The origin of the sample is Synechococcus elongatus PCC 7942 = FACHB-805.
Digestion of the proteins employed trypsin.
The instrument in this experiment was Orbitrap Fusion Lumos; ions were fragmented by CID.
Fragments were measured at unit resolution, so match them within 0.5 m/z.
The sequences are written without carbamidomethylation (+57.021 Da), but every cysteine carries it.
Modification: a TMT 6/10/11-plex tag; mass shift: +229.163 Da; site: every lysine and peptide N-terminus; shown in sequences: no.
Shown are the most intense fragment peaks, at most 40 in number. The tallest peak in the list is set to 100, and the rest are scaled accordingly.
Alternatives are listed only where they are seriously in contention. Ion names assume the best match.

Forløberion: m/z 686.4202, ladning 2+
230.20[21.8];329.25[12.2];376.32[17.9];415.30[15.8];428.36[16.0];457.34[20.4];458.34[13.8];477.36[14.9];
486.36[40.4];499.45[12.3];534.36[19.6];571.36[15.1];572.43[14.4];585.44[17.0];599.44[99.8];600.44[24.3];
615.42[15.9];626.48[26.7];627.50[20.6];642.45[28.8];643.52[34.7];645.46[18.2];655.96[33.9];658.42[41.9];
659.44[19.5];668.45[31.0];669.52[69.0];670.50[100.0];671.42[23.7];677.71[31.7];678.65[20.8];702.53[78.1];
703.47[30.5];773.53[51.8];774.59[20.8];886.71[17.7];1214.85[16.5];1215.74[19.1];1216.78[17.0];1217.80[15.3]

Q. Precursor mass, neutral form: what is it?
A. 1370.826 Da [(m/z − 1.00728) × 2].

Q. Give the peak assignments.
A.
376.32  y1 +K
477.36  y2 +T
534.36  y3 +G
702.53  y5 +PA
773.53  y6 +A
886.71  y7 +I
415.30  b2 +GQ
486.36  b3 +A
599.44  b4 +I
670.50  b5 +A
571.36  a4
642.45  a5
677.71  p-H2O 2+
600.44  b4 isotope
671.42  b5 isotope
703.47  y5 isotope
774.59  y6 isotope

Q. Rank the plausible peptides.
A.
#1 GQAIAPAGTK (prob. 99%)

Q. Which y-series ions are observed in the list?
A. y1, y2, y3, y5, y6 and y7.

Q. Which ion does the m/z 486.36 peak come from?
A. m/z 486.36 represents b3, namely the first 3 residues (GQA), charge 1+.

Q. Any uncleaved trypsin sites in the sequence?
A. No.